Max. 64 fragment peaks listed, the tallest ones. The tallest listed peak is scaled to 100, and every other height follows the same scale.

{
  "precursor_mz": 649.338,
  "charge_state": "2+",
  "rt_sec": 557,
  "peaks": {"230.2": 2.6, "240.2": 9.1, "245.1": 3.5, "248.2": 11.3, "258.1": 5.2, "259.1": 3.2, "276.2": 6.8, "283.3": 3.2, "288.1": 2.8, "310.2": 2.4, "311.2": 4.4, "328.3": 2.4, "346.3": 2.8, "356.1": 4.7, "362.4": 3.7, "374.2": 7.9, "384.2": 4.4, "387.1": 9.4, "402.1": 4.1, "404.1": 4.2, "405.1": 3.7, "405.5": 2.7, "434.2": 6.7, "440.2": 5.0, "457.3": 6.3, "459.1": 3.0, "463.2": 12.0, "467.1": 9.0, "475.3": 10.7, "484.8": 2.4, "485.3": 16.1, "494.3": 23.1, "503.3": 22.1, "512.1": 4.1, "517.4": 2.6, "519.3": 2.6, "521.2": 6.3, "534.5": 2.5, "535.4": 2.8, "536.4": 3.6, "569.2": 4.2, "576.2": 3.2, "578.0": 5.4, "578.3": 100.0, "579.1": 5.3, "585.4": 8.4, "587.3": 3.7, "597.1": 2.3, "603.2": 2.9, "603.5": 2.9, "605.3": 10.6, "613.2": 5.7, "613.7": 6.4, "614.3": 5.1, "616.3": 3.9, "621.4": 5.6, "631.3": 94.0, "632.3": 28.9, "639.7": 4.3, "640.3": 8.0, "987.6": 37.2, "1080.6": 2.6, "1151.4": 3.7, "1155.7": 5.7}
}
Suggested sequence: AAPAPATDKEGAAK
Confidence: 0.99
PTMs: none
Theoretical neutral mass: 1296.6674 Da
Cleavages seen: 7 of 13
Protein: GS catalytic domain-containing protein (AB1Y20_008876, A0AB34ISR6)
Taxon: Prymnesium parvum
Measured neutral mass: 1296.661 Da
Identified fragments: y12++ at 578.3 | y10+ at 987.6 | y10++ at 494.3 | y10-H2O++ at 485.3 | y5+ at 475.3 | b3+ at 240.2 | y6-H2O+ at 585.4 | y5-H2O+ at 457.3 | y12+ at 1155.7 | b4+ at 311.2 | a4+ at 283.3 | y6+ at 603.5 | y4+ at 346.3 | b12+ at 1080.6 | y4-H2O+ at 328.3

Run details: Derived from Prymnesium parvum. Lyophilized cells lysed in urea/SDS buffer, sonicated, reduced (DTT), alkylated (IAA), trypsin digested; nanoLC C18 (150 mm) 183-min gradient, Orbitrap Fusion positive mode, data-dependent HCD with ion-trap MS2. Sample details: strain: 12B1; material: lyophilized cell pellet; extract: tryptic peptides (urea/SDS lysate). The sample was digested using trypsin. The measurements used Orbitrap Fusion as the mass spectrometer and CID for fragmentation. Fragment m/z values are accurate only to about 0.5.